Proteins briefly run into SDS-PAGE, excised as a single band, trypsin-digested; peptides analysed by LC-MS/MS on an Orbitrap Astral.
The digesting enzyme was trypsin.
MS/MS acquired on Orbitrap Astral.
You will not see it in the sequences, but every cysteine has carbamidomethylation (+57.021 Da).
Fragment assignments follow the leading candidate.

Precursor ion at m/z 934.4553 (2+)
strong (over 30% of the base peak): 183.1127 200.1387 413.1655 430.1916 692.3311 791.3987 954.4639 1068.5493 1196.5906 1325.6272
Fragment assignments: 692.33 (y7+), 791.40 (y8+ +V), 954.46 (y9+ +Y), 1196.59 (y11+ +EL), 1325.63 (y12+ +E), 430.19 (b4+), 413.17 (b4-NH3+), 200.14 (a2+)
Candidates:
1. QVSDLEELYVNGSSTAR, 0.90
Modifications: none | Theoretical neutral mass: 1866.8959 Da | Matched intensity: 86% | Residues whose order the peaks leave open: Q1-D4, E7-L8, N11-R17